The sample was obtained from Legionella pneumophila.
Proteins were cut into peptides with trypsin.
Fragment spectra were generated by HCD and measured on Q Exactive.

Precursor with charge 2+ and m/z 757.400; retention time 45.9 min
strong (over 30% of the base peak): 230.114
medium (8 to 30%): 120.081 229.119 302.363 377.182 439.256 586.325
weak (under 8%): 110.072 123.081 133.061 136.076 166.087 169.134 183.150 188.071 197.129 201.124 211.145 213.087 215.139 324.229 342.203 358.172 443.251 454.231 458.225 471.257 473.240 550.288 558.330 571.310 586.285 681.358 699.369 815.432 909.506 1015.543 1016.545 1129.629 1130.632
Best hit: VEITGAQPILDFPN
Confidence: 0.99
Other contenders: none
Mods: none
Formula: C69H108N16O22
Calculated mass: 1512.7824 Da
Share of listed intensity explained: 79%
Backbone bonds with an ion: 9 of 13
Protein: Lpg1974 family pore-forming outer membrane protein (O6C86_10850, A0AAP3HGA8)
Residues: 256-269
Observed mass: 1512.785 Da
Cleavage: one end was not made by the enzyme
Stretches of unproven order: V1-E2, G5-A6, P8-I9, L10-D11
Interpreted peaks: 133.061 [y1 +N], 230.114 [y2 +P], 377.182 [y3 +F], 815.432 [y7], 229.119 [b2 +VE], 342.203 [b3 +I], 443.251 [b4 +T], 571.310 [b6 +GA], 699.369 [b7 +Q], 909.506 [b9 +PI], 213.087 [y2-NH3], 681.358 [b7-H2O], 201.124 [a2], 183.150 [internal-PI-CO], 197.129 [internal-IT-H2O], 211.145 [internal-PI], 215.139 [internal-IT], 324.229 [internal-PIL], 358.172 [internal-TGAQ], 439.256 [internal-PILD], 473.240 [internal-LDFP], 586.325 [internal-PILDF], 120.081 [immonium F]